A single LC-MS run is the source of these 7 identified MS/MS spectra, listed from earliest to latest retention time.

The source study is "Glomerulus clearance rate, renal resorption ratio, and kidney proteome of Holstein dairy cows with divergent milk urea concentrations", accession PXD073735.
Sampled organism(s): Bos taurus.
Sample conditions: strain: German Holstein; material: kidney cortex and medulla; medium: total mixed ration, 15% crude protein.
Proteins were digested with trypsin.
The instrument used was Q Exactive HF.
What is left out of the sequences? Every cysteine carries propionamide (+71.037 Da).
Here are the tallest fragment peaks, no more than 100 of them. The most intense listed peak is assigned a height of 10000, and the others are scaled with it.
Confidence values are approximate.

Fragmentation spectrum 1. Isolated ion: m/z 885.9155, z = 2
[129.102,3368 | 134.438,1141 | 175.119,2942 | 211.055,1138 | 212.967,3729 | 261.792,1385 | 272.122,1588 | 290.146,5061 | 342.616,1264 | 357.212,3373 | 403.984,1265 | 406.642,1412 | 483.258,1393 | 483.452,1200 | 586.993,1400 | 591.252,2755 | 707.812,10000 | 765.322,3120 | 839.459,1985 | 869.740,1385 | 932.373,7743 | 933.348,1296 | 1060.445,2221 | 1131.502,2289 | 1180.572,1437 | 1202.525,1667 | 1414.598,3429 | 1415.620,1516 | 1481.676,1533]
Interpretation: IKDPDAAKPEDWDDR (confidence 0.99)
Peak labels: 707.812: y12²⁺ | 932.373: y7 | 290.146: y2 | 1414.598: y12 | 357.212: b3 | 765.322: y13²⁺ | 175.119: y1 | 591.252: y4 | 1131.502: y9 | 839.459: b8 | 1202.525: y10 | 1481.676: b13 | 1180.572: b11

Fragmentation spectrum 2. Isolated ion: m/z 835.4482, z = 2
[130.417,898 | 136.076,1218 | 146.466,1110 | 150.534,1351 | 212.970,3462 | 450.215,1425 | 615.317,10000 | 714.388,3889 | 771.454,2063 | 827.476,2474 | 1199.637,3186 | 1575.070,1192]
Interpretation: LTQQGSDLIVPAGSQR (confidence 0.90)
Peak labels: 615.317: b6 | 714.388: y7 | 1199.637: y12 | 827.476: y8

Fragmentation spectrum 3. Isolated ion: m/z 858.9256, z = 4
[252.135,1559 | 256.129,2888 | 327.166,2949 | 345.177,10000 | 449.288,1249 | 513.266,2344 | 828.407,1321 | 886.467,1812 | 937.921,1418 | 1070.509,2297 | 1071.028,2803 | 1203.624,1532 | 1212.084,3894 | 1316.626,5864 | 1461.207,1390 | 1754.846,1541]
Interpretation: VLVHPPQDGEDEPELVQKEPGEPTAVEPAPASA (confidence 0.90)
Peak labels: 345.177: y4 | 1316.626: b12 | 1212.084: b22²⁺ | 327.166: y4-H2O | 256.129: internal PAS | 513.266: y6 | 886.467: b8 | 1754.846: b16 | 828.407: b15²⁺ | 449.288: b4

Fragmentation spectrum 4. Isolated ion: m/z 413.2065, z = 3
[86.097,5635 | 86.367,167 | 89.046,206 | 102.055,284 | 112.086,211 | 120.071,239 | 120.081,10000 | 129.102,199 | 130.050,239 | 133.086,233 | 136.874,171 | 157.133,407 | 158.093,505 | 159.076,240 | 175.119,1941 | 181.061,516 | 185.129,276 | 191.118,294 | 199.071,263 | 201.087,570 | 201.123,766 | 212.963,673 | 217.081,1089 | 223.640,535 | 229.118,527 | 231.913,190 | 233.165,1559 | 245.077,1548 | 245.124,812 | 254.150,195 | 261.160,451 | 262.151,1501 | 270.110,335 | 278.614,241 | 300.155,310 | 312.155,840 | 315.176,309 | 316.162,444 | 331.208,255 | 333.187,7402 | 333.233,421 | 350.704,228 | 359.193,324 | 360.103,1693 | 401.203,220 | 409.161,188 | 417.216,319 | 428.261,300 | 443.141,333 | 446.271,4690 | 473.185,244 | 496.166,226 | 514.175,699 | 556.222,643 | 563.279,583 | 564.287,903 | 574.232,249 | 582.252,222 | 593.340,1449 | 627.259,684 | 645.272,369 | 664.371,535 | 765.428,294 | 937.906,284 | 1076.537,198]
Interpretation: DEDLTAFLASR (confidence 0.99)
Peak labels: 120.081: immonium F | 333.187: y3 | 86.097: immonium L/I | 446.271: y4 | 175.119: y1 | 360.103: b3 | 233.165: internal FL-CO | 245.077: b2 | 262.151: y2 | 593.340: y5 | 217.081: a2 | 245.124: y2-NH3 | 201.123: internal DL-CO | 627.259: b6-H2O | 556.222: b5-H2O | 223.640: y4²⁺ | 664.371: y6 | 229.118: internal DL | 158.093: y1-NH3 | 261.160: internal FL | 316.162: y3-NH3 | 157.133: internal LA-CO | 645.272: b6 | 315.176: y3-H2O | 428.261: y4-H2O | 765.428: y7 | 102.055: immonium E | 185.129: internal LA | 574.232: b5 | 473.185: b4 | 159.076: internal AS | 401.203: internal DLTA | 112.086: immonium R-NH3

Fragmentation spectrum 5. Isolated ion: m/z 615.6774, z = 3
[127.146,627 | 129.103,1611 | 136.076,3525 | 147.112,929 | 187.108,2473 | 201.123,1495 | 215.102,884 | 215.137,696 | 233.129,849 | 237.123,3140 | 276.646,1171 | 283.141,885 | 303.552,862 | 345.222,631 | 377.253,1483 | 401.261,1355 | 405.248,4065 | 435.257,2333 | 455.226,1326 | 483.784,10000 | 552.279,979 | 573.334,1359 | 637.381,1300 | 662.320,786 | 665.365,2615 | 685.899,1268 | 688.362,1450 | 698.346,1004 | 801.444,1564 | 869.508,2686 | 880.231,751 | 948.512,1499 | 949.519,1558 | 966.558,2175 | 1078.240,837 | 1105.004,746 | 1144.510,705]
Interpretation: DVPYPPPLPPAIEAIQK (confidence 0.90)
Peak labels: 483.784: y9²⁺ | 405.248: internal PPPL | 136.076: immonium Y | 869.508: y8 | 665.365: internal PYPPPL | 187.108: a2 | 435.257: y8²⁺ | 966.558: y9 | 129.103: y1-H2O | 573.334: internal PPLPPA | 455.226: internal PYPP | 637.381: y12²⁺ | 685.899: y13²⁺ | 552.279: internal PYPPP | 147.112: y1 | 215.102: b2

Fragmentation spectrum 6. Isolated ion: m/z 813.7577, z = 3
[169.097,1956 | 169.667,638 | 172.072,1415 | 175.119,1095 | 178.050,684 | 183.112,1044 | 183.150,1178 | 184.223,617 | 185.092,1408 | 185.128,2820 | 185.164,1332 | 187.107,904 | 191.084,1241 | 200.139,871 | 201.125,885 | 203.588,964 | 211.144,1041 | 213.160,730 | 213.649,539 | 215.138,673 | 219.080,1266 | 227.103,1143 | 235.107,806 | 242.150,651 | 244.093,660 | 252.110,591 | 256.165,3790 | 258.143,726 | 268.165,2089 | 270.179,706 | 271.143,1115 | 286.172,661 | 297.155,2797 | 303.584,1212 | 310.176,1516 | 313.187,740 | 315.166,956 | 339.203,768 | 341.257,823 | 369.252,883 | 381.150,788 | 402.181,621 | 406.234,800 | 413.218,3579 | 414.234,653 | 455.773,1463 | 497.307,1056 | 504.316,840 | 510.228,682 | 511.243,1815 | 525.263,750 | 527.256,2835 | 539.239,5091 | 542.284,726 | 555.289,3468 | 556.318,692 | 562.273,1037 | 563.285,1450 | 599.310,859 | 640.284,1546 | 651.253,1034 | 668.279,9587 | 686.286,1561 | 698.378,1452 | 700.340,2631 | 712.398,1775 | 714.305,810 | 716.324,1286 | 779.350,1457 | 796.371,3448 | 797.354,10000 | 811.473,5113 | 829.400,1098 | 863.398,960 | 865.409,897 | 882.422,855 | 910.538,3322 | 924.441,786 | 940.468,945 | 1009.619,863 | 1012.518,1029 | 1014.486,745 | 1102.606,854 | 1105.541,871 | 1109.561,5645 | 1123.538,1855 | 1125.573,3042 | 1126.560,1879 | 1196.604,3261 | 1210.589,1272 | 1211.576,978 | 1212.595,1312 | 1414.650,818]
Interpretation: IAALQSAGVVVSM[+15.9949]SPAQLGTTMYK (confidence 0.98)
Peak labels: 1109.561: y10 | 811.473: b9 | 256.165: b3 | 555.289: y10²⁺ | 910.538: b10 | 1196.604: y11 | 185.128: b2 | 297.155: internal PAQ | 700.340: y6 | 712.398: b8 | 310.176: y2 | 497.307: b5 | 1012.518: y9 | 315.166: internal SAGV | 369.252: b4 | 1009.619: b11 | 341.257: a4 | 924.441: y8-NH3 | 313.187: internal ALQ

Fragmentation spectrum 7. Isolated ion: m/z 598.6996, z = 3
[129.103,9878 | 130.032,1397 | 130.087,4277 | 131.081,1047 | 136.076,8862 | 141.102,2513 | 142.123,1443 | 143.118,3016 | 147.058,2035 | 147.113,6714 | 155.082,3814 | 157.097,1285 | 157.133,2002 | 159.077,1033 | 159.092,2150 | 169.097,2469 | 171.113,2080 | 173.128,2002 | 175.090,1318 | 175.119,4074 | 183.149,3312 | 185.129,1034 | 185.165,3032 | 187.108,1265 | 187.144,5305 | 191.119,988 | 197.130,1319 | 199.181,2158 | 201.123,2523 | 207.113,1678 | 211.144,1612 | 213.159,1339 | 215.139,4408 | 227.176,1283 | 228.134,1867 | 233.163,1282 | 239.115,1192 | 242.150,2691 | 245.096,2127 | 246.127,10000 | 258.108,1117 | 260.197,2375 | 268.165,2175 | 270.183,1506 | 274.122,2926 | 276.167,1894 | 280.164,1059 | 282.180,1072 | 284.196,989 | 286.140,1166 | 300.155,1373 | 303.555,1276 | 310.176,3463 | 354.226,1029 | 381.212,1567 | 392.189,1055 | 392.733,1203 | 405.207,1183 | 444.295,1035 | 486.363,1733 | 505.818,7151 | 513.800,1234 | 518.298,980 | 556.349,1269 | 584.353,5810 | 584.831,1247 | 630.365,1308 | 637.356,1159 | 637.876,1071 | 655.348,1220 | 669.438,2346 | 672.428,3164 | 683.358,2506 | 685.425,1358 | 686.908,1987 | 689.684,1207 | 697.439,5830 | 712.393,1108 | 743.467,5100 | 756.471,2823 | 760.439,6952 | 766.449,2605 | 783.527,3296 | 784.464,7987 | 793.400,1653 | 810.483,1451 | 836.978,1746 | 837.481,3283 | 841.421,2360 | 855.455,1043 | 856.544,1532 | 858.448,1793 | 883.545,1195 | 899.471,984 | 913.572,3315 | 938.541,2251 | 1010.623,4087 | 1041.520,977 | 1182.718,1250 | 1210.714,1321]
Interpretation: RVLSGALSPGLAADLLLK (confidence 0.99)
Peak labels: 129.103: y1-H2O | 784.464: b8 | 505.818: y10²⁺ | 147.113: y1 | 697.439: b7 | 584.353: b6 | 187.144: y3²⁺ | 743.467: y7 | 130.087: y1-NH3 | 1010.623: y10 | 913.572: y9 | 672.428: y6 | 756.471: a8 | 242.150: internal GAL | 766.449: b8-H2O | 260.197: y2 | 669.438: a7 | 938.541: b10 | 268.165: internal PGL | 486.363: y4 | 856.544: y8 | 810.483: y17-H2O²⁺ | 300.155: internal ADL | 392.733: b8²⁺ | 258.108: internal AAD